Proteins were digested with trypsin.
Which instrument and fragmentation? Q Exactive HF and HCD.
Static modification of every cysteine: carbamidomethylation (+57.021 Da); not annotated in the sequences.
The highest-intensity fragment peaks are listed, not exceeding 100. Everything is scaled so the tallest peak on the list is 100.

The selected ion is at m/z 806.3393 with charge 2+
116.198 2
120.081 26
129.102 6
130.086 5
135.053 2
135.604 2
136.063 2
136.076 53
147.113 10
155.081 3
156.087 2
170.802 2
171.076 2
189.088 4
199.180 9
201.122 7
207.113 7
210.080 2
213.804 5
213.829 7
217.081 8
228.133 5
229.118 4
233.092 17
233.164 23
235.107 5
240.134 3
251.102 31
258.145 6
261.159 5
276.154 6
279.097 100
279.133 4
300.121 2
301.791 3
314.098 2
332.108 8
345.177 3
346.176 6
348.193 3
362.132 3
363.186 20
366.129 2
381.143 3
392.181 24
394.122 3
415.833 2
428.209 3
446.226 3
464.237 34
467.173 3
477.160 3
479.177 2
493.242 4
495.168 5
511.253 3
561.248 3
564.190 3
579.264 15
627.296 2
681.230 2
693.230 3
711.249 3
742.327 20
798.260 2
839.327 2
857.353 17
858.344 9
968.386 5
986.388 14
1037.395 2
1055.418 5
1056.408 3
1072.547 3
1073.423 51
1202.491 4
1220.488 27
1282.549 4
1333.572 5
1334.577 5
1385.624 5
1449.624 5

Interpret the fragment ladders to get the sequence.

The precursor is at m/z 806.3393, its charge is 2+, and its neutral mass is 1610.664 Da.

y-ion series, C-terminus onward, starting at 19.018 (water plus a proton):
y1 147.113: +128.095 = K
y2 276.154: +129.041 = E
y3 363.186: +87.032 = S
y4 464.237: +101.051 = T
y5 579.264: +115.027 = D
y6 742.327: +163.063 = Y
y7 857.353: +115.026 = D
y8 986.388: +129.035 = E
y9 1073.423: +87.035 = S
y10 1220.488: +147.065 = F
y11 1333.572: +113.084 = L/I
From the final y ion to the full peptide (MH+): 278.10 = a mass that would fit D + Y, or F + M

The b-ion series, read from the N-terminus, with a start of 1.007 (one proton):
b2 279.097: +278.090 = a mass that would fit D + Y, or F + M, or M + M(+15.99)
b3 392.181: +113.084 = L/I

These singly charged ions give only part of the sequence: [278.090 Da]LFSEDYDTSEK. Leu and Ile weigh the same, so both are written L.

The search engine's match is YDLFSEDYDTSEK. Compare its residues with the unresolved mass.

YD weighs 278.090, for the gap of 278.090.
Peptide mass: 1610.662 Da (calculated).

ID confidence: very high
Peak identities:
| m/z | ion |
|---|---|
| 279.097 | b2 |
| 136.076 | Imm-Y |
| 1073.423 | y9 |
| 464.237 | y4 |
| 251.102 | a2 |
| 1220.488 | y10 |
| 120.081 | Imm-F |
| 392.181 | b3 |
| 233.164 | internal-LF-CO |
| 363.186 | y3 |
| 742.327 | y6 |
| 857.353 | y7 |
| 579.264 | y5 |
| 986.388 | y8 |
| 147.113 | y1 |
| 217.081 | internal-SE |
| 332.108 | internal-SED |
| 207.113 | internal-FS-CO |
| 201.122 | internal-DL-CO |
| 276.154 | y2 |
| 258.145 | y2-H2O |
| 129.102 | y1-H2O |
| 261.159 | internal-LF |
| 968.386 | y8-H2O |
| 1334.577 | y11 M+1 |
| 1055.418 | y9-H2O |
| 235.107 | internal-FS |
| 1333.572 | y11 |
| 130.086 | y1-NH3 |
| 495.168 | internal-SEDY |
| 189.088 | internal-TS |
| 1202.491 | y10-H2O |
| 229.118 | internal-DL |
| 561.248 | y5-H2O |
| 1056.408 | y9-NH3 |
| 345.177 | y3-H2O |
| 394.122 | internal-DYD |
| 467.173 | internal-YDTS |
| 446.226 | y4-H2O |
| 348.193 | internal-LFS |
| 479.177 | internal-FSED |
| 839.327 | y7-H2O |
| 314.098 | internal-SED-H2O |
| 171.076 | internal-TS-H2O |